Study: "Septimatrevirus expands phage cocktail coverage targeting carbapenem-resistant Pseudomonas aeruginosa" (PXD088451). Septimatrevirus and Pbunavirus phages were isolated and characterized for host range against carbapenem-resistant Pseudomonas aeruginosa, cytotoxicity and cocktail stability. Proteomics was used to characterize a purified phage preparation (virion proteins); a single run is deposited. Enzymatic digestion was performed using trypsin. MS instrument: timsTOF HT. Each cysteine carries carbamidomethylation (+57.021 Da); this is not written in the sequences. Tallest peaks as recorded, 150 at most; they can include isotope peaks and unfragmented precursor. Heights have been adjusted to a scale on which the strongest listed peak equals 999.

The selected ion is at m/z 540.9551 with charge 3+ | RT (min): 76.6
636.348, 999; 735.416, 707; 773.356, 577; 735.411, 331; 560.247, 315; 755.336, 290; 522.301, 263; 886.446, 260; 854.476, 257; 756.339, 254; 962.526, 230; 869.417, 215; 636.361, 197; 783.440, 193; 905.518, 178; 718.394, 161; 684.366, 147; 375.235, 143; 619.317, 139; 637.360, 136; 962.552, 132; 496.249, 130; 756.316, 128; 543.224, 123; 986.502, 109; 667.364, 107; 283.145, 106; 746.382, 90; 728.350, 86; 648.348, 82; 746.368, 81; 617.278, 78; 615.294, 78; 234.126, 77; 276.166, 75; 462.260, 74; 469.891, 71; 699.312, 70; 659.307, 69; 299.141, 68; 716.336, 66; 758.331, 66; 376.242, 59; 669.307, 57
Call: YGPQNVGGIVNFVTR [confident, 99%]
Mods: none
Molecular formula: C73H113N21O21
Calculated mass: 1619.8420 Da
Bonds covered: 9 of 14
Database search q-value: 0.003
Measured neutral mass: 1619.843 Da
Residues whose order the peaks leave open: Y1-N5, T14-R15
Fragment ions: 276.166 [y2]; 375.235 [y3]; 522.301 [y4]; 636.348 [y5]; 735.416 [y6]; 905.518 [y8]; 962.552 [y9]; 560.247 [b5]; 659.307 [b6]; 716.336 [b7]; 773.356 [b8]; 886.446 [b9]; 619.317 [y5-NH3]; 718.394 [y6-NH3]; 543.224 [b5-NH3]; 699.312 [b7-NH3]; 755.336 [b8-H2O]; 869.417 [b9-NH3]; 496.249 [int PQNVG]; 376.242 [y3 isotope]; 756.339 [b8-H2O isotope]